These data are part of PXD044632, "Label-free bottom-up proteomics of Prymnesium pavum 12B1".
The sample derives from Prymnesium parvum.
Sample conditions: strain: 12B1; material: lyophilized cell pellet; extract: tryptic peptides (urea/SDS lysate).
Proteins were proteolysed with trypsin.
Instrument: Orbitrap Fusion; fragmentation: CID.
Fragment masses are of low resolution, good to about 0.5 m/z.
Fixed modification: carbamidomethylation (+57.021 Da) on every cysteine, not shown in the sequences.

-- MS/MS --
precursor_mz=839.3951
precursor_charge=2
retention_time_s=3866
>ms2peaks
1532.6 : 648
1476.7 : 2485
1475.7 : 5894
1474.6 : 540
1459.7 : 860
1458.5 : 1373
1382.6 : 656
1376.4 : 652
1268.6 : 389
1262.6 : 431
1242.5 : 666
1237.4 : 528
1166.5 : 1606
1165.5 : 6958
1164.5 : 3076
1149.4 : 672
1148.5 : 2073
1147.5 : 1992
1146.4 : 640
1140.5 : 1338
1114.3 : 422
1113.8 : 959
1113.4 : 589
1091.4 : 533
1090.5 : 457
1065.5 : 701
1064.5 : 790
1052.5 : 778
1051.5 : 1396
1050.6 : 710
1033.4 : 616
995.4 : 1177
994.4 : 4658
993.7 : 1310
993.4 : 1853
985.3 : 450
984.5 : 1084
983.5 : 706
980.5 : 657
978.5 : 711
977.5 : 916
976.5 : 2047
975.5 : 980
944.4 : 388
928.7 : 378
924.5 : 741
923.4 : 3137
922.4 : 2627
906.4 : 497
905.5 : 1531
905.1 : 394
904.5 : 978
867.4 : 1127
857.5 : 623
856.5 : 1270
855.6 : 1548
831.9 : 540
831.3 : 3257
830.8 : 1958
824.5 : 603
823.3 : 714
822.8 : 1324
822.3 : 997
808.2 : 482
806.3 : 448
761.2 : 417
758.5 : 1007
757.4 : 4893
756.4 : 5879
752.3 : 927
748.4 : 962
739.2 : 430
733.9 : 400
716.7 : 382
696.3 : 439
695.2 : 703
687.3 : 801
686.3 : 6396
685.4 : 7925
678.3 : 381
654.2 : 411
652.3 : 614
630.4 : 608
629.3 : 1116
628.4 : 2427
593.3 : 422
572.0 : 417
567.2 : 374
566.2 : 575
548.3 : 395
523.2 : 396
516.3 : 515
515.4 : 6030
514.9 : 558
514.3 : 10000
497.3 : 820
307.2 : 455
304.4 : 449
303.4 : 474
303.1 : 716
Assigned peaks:
514.3: y5
685.4: y7
756.4: y8
831.3: precursor-NH3++
1164.5: b11
922.4: b8
628.4: y6
976.5: b9-NH3
1147.5: b11-NH3
993.4: b9
855.6: y9
905.5: b8-NH3
629.3: y6 iso1
975.5: b9-H2O
904.5: b8-H2O
977.5: b9-NH3 iso1
497.3: y5-NH3
303.1: y3
823.3: b7
1050.6: b10
983.5: y10
695.2: b6
1033.4: b10-NH3
566.2: b5
1474.6: b14
906.4: b8-NH3 iso1
806.3: b7-NH3
Proposed sequence: GTFMEEQVAGNPNVGK
Estimated confidence: firm
Alternative assignments: none
Mods: none | Formula: C71H112N20O25S | Explained intensity: 39% | Bonds covered: 9 of 15 | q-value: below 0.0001 | From protein: Uncharacterized protein (AB1Y20_015532, A0AB34K1Q7) | Organism: Prymnesium parvum | Observed mass: 1676.776 Da